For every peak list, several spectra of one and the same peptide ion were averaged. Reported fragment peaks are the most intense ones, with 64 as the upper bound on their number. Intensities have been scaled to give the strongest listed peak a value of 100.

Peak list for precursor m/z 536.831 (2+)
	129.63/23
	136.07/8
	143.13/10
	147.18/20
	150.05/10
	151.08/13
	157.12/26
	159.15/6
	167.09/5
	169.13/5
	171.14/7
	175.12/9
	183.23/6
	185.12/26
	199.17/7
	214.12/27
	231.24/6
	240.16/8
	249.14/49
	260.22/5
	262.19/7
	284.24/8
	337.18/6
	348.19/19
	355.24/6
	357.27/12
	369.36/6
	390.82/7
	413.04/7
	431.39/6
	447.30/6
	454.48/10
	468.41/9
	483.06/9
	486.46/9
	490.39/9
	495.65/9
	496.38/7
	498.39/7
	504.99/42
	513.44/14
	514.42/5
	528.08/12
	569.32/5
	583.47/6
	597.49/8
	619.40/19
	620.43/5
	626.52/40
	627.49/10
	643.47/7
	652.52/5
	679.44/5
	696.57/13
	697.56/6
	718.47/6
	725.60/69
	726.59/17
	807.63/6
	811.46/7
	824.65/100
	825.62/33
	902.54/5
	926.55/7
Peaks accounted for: y1 (147.18), y2 (260.22), y3 (357.27), y4 (513.44), y5 (626.52), y6 (725.60), y7 (824.65), y7++ (413.04), y8++ (486.46), b2 (249.14), b3 (348.19), b4 (447.30), b8 (926.55), y4-NH3 (496.38), y7-NH3 (807.63), b2-H2O (231.24), prec-H2O++ (528.08), y4 M+1 (514.42), y5 M+1 (627.49), y6 M+1 (726.59), y7 M+1 (825.62)
Best candidate: TM(ox)VVLRPLK (confidence 99%)
Chemical formula: C48H89N13O12S
Share of listed intensity explained: 51%
Backbone bonds with an ion: 8 of 8
Residues whose order the peaks leave open: none

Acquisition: Species of origin: Zea mays. The technique used to fragment the peptides was HCD. The fragment scans are low resolution (about ±0.5 m/z).